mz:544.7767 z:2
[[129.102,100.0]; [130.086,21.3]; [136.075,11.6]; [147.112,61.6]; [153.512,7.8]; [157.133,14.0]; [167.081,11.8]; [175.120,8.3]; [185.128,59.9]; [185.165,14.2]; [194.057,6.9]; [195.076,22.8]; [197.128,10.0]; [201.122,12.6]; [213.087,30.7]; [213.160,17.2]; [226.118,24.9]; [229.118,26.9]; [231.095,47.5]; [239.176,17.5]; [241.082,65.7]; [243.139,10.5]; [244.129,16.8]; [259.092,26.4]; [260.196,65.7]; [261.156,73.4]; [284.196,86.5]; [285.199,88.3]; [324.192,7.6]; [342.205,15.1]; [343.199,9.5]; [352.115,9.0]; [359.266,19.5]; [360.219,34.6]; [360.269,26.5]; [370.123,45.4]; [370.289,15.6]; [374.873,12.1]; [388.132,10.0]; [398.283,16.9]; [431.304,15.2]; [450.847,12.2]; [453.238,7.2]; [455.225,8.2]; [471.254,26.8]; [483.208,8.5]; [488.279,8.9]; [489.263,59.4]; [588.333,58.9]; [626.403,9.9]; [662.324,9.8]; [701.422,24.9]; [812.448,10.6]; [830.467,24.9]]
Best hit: EEELVEVNK
Confidence: 99%
PTMs: none | Formula: C46H77N11O19 | Theoretical neutral mass: 1087.5397 Da | Explained intensity: 55% | Cleavages seen: 7 of 8
Fragment matches: 129.102 is y1-H2O+, 130.086 is y1-NH3+, 147.112 is y1+, 185.165 is internal-LV-CO, 201.122 is internal-VE-CO, 213.160 is internal-LV, 229.118 is internal-VE, 231.095 is a2+, 241.082 is b2-H2O+, 244.129 is y2-NH3+, 259.092 is b2+, 261.156 is y2+, 342.205 is y6-H2O++, 343.199 is y3-NH3+, 360.219 is y3+, 370.123 is b3-H2O+, 388.132 is b3+, 471.254 is y4-H2O+, 483.208 is b4-H2O+, 489.263 is y4+, 588.333 is y5+, 701.422 is y6+, 812.448 is y7-H2O+, 830.467 is y7+

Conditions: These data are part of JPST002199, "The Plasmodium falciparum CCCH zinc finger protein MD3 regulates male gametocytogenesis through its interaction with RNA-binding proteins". Conditions of this sample: organism: Plasmodium falciparum. Enzyme: trypsin. The data were collected using HCD fragmentation.